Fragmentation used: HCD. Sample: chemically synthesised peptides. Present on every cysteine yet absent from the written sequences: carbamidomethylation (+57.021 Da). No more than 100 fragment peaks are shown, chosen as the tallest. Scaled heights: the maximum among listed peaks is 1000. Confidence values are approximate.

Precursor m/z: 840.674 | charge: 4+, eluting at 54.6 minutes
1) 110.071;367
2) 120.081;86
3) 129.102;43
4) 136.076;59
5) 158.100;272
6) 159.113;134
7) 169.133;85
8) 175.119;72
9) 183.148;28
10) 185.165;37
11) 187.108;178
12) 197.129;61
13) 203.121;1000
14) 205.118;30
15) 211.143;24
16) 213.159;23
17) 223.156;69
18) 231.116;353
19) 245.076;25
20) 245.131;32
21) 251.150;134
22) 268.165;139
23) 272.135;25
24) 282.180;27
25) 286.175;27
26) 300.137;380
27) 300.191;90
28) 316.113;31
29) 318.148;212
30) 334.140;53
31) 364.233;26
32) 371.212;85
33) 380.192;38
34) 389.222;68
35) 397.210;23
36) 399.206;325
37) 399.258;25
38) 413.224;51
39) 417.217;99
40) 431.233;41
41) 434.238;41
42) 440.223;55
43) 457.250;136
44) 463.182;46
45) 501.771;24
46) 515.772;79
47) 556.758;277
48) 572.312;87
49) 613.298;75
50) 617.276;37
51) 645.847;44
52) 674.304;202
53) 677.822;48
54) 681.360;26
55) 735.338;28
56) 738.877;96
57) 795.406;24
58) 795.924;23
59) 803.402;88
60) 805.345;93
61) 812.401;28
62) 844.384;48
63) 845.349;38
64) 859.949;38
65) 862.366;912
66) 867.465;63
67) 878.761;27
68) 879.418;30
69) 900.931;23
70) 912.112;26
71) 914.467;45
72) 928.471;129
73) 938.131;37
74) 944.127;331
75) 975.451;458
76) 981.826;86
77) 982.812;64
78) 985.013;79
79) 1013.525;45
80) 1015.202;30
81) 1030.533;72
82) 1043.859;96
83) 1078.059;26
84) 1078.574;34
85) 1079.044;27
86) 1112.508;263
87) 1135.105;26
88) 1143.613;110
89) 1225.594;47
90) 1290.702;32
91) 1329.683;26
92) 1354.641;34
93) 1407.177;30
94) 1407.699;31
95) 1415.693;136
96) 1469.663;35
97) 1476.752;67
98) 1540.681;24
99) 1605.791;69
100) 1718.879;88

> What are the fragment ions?
175.12 → y1
457.25 → y4
674.30 → y6
805.35 → y7
862.37 → y8
975.45 → y9
1112.51 → y10
556.76 → y10++
1225.59 → y11
613.30 → y11++
1354.64 → y12
677.82 → y12++
1469.66 → y13
735.34 → y13++
844.38 → y15++
900.93 → y16++
878.76 → y23+++
1415.69 → y25++
944.13 → y25+++
981.83 → y26+++
1043.86 → y28+++
231.12 → b2
318.15 → b3
417.22 → b4
1013.53 → b10
272.14 → y2-NH3
440.22 → y4-NH3
1407.18 → y25-NH3++
300.14 → b3-H2O
399.21 → b4-H2O
203.12 → a2
389.22 → a4
159.11 → VS-CO internal
169.13 → PV-CO internal
183.15 → IP-CO internal
185.17 → VI-CO internal
187.11 → VS internal
197.13 → PV internal
211.14 → IP internal
213.16 → VI internal
223.16 → LH-CO internal
245.08 → DE internal
251.15 → LH internal
268.17 → PVA internal
282.18 → SVI-H2O internal
286.18 → VSV internal
300.19 → SVI internal
316.11 → ADE internal
334.14 → FAD internal
364.23 → LHL internal
380.19 → ELH internal
397.21 → PVAE internal
399.26 → VSVI internal
463.18 → FADE internal
110.07 → imm(H)
120.08 → imm(F)
136.08 → imm(Y)

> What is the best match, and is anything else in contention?
MVSVIPVAESRNLYIFADELHLGMGCPANR 0.99

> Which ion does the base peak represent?
The peak at m/z 203.121 is a2: the first 2 residues (MV), charge 1+, minus CO.